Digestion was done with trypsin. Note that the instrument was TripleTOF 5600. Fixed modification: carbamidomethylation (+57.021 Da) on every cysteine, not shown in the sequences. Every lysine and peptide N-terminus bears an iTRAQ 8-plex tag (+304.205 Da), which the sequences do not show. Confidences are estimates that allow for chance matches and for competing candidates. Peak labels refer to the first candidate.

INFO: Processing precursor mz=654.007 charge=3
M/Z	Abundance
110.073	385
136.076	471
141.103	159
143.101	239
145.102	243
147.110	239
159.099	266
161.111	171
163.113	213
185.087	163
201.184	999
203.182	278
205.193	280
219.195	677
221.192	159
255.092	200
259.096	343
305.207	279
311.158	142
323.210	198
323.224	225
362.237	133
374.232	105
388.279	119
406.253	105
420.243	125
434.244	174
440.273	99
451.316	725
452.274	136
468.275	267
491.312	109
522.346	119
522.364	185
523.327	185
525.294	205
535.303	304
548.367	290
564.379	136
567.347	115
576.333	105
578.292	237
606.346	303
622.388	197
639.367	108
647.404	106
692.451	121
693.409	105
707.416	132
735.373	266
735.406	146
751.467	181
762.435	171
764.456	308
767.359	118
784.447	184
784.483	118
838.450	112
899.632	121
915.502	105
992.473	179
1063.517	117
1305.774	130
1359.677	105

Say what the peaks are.
451.316 (y_1) | 522.364 (y_2) | 784.447 (y_4) | 406.253 (b_1) | 535.303 (b_2) | 606.346 (b_3) | 735.373 (b_4) | 992.473 (b_6) | 1063.517 (b_7) | 440.273 (y_5-H2O++)

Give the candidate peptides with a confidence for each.
TEAEEQALDFAK
Probability: 0.99

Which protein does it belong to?
Cinnamoyl-CoA reductase (DS421_19g636730, A0A6B9V3N5), residues 170 to 181; number of other genes with the same peptide: 1.

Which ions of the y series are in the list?
y1, y2 and y4.